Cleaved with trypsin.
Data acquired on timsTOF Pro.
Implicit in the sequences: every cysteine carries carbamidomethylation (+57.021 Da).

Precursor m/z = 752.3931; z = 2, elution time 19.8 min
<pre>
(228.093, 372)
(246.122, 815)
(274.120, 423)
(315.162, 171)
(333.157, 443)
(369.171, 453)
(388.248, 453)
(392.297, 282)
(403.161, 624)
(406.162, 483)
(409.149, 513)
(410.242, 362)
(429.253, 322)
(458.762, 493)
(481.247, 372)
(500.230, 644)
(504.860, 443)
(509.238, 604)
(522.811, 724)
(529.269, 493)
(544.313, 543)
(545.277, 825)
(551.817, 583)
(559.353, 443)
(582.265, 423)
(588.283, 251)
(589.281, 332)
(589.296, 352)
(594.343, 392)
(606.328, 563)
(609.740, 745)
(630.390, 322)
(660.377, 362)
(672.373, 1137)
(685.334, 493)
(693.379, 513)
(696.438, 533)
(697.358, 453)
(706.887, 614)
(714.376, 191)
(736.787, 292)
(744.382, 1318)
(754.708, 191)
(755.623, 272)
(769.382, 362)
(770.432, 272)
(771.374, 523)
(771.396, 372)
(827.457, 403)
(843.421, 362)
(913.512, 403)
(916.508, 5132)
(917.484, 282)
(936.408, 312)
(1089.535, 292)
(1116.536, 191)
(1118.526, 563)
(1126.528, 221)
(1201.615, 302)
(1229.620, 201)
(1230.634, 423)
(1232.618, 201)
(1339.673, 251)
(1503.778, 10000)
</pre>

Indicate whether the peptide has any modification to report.
Nope.

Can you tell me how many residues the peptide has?
Residue count: 14.

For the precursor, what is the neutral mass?
1502.772 Da, obtained as 2 × (m/z − 1.00728).

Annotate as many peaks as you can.
y3 +LQK = 388.248, y9 = 916.508, y9(2+) = 458.762, y10(2+) +K = 522.811, y13(2+) +LEG = 672.373, b2 +CL = 274.120, b3 +E = 403.161, b5 +GK = 588.283, b6 +P = 685.334, b10(2+) = 509.238, b11 +V = 1116.536, b12 +L = 1229.620, b10-H2O(2+) = 500.230, b13-H2O = 1339.673, a2 = 246.122, parent = 1503.778

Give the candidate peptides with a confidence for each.
1) CLEGKPSSSAVLQK (confidence 0.99)

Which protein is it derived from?
Extracellular matrix protein 1 (LOC106575366, A0A1S3MVW9, Salmo salar), residues 418 to 431 (shared; other genes: 2).